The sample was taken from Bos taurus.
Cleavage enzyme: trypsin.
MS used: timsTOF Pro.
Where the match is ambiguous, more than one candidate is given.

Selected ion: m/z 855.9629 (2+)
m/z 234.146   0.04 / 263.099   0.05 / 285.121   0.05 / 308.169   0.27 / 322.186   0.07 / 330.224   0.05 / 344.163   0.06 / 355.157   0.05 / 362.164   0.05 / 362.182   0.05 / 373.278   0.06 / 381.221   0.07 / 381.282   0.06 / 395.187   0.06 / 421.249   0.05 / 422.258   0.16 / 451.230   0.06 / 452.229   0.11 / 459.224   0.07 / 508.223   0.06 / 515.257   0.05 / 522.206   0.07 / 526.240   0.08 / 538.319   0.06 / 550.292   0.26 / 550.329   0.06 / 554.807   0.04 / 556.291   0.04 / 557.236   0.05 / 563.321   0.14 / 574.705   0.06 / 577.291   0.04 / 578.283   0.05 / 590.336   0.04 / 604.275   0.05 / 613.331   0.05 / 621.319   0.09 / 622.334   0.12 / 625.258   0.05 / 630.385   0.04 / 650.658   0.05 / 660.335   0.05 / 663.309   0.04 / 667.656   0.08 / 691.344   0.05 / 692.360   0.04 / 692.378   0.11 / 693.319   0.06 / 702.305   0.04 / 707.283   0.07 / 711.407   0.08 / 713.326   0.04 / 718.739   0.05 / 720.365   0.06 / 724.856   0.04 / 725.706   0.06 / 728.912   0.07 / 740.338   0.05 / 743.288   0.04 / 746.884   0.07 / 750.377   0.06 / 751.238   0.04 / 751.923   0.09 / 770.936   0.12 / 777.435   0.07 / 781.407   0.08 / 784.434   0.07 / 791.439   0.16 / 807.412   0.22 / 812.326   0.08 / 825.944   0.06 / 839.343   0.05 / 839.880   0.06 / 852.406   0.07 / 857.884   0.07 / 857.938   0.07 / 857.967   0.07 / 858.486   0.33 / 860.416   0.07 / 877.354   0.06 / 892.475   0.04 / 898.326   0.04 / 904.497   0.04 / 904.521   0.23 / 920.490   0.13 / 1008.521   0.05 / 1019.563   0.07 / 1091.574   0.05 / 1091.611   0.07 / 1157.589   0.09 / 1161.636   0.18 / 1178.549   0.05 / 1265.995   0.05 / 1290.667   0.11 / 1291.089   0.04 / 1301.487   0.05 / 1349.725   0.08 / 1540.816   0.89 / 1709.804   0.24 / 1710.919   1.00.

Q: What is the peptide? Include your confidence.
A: AVHLEAWLVEAIFGR
Reliability: 0.99

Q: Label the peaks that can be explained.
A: 563.321 = y5, 692.378 = y6 +E, 791.439 = y7 +V, 904.521 = y8 +L, 1161.636 = y10 +AW, 1290.667 = y11 +E, 1540.816 = y13 +HL, 308.169 = b3 +AVH, 421.249 = b4 +L, 550.292 = b5 +E, 621.319 = b6 +A, 807.412 = b7 +W, 920.490 = b8 +L, 1019.563 = b9 +V, 362.182 = y3-NH3, 1710.919 = p, 451.230 = internal HLEA

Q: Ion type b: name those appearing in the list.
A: b3, b4, b5, b6, b7, b8 and b9.